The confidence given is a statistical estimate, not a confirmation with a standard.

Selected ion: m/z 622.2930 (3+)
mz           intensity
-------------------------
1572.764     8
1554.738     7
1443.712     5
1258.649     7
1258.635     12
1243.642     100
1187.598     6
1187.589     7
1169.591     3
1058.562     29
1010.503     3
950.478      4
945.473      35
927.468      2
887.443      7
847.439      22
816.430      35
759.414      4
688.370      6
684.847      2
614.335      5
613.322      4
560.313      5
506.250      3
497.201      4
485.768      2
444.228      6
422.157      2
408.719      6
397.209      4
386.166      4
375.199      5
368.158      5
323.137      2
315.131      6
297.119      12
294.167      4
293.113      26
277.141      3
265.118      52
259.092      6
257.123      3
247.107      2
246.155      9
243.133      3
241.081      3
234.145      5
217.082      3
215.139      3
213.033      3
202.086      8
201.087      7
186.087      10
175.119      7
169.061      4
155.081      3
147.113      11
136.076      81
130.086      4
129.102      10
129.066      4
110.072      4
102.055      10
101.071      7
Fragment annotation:
immonium Q	101.071
immonium E	102.055
internal GA	129.066
immonium Y	136.076
y1	175.119
internal GQ	186.087
internal AE	201.087
internal EL-CO	215.139
internal EE-H2O	241.081
internal EL	243.133
y2	246.155
internal GQA	257.123
internal EE	259.092
a2	265.118
b2	293.113
internal EGQ-H2O	297.119
internal EGQ	315.131
y3	375.199
internal EGQA	386.166
y7^2+	408.719
b3	422.157
y4	560.313
y12-H2O^2+	684.847
y5	688.370
y6	759.414
y7	816.430
y8-H2O	927.468
y8	945.473
y9	1058.562
y10-H2O	1169.591
y10	1187.598
y11	1258.635
y13	1443.712
y14-H2O	1554.738
y14	1572.764
Best hit: YEEGQAELEGAQK(cam)EAR - probable, 90%
Molecular formula: C77H121N23O31
Theoretical neutral mass: 1863.8599 Da
Explained intensity: 63%
Bond coverage: 13 of 15
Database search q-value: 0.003
Measured neutral mass: 1863.857 Da
Residues whose order the peaks leave open: Y1-E2, G4-Q5

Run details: Taxonomy: Danio rerio. The proteins underwent trypsin digestion. Instrument: Q Exactive. Where isotope peaks gave a fragment's charge, it was converted to its singly charged m/z.